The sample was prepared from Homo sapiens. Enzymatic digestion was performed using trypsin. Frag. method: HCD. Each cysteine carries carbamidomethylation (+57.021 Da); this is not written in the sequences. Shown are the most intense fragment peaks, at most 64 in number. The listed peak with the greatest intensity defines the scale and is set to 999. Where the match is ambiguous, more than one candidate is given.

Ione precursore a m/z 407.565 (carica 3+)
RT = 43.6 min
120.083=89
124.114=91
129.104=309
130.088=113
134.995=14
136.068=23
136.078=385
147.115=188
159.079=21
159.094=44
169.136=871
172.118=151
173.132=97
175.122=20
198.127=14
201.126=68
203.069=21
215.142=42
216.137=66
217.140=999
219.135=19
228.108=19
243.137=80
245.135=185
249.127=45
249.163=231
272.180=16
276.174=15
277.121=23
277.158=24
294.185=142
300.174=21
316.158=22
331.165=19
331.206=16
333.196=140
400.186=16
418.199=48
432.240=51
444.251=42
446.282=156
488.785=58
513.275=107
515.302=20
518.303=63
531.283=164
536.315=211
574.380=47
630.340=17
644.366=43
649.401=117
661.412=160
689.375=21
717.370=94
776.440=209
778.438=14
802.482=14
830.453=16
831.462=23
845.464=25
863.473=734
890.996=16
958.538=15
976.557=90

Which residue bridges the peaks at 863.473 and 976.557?
Gap 113.084: leucine or isoleucine (L/I), residue mass 113.084.

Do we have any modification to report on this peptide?
No modification to report.

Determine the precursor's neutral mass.
From (m/z − 1.00728) × 3 we get 1219.673 Da.

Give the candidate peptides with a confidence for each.
LMLSDSKLWK
Assignment confidence: 0.99
Lower-ranked matches: n/a

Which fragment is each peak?
129.10 is y1-H2O | 130.09 is y1-NH3 | 147.12 is y1 | 159.09 is Imm-W | 173.13 is internal-LS-CO | 198.13 is internal-SK-H2O | 201.13 is internal-LS | 203.07 is internal-SD | 216.14 is internal-SK | 217.14 is a2 | 245.14 is b2 | 272.18 is internal-LW-CO | 300.17 is internal-LW | 331.17 is internal-DSK | 331.21 is y5(2+) | 333.20 is y2 | 418.20 is internal-SDSK | 432.24 is y7(2+) | 444.25 is internal-DSKL | 446.28 is y3 | 488.79 is y8(2+) | 515.30 is internal-SKLW | 574.38 is y4 | 661.41 is y5 | 776.44 is y6 | 845.46 is y7-H2O | 863.47 is y7 | 976.56 is y8

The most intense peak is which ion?
Peak m/z 217.140 -> a2: the first 2 residues (LM), charge 1+, minus CO.

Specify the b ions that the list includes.
b2.

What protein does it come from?
E3 ubiquitin-protein ligase UBR2 (UBR2, Q8IWV8), residues 355 to 364.

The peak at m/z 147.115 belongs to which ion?
The signal at m/z 147.115 is annotated y1: the last residue (K), charge 1+.